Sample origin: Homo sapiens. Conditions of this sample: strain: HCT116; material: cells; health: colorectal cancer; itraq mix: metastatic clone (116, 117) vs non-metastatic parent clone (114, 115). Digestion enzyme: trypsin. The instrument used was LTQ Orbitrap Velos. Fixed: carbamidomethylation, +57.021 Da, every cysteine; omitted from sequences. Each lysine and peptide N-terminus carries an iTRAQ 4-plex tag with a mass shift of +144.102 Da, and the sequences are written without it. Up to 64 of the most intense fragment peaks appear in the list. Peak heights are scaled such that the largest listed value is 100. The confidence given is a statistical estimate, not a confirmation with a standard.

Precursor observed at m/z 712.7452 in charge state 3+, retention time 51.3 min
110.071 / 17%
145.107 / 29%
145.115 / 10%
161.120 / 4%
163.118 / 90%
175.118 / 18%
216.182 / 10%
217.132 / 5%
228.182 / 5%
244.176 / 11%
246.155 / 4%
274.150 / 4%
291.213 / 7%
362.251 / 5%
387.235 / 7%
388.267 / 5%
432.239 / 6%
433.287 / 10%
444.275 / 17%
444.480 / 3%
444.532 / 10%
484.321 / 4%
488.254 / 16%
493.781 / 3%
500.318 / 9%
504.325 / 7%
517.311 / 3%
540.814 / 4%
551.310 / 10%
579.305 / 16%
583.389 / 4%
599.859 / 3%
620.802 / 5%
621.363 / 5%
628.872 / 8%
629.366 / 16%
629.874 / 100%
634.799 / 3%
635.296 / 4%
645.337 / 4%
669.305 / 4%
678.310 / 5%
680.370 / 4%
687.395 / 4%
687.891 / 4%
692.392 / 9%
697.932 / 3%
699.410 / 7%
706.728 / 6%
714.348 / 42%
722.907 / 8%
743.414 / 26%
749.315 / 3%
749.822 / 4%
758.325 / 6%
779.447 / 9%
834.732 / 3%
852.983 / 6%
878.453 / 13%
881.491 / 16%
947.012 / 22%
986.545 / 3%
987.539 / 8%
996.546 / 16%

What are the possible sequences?
VMGFLADKKPEQGQR [high]

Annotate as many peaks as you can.
| m/z | ion |
|---|---|
| 175.12 | y1 |
| 216.18 | a1 |
| 244.18 | b1 |
| 432.24 | b3 |
| 488.25 | y4 |
| 493.78 | y7++ |
| 551.31 | a4 |
| 579.31 | b4 |
| 621.36 | y8-NH3++ |
| 629.87 | y8++ |
| 692.39 | b5 |
| 706.73 | precursor-H2O+++ |
| 714.35 | y6 |
| 722.91 | y10++ |
| 779.45 | y11++ |
| 852.98 | y12++ |
| 878.45 | b7 |
| 881.49 | y13++ |
| 947.01 | y14++ |
| 986.55 | y7 |

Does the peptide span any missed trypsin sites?
Yes: after K8 (1 in all).

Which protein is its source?
Cleavage and polyadenylation specificity factor subunit 3 (CPSF3, Q9UKF6), residues 466 to 480.

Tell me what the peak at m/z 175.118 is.
That peak, m/z 175.118, is y1: the last residue (R), charge 1+.

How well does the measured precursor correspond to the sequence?
m/z (calc) = 712.7368; error = +11.7 ppm.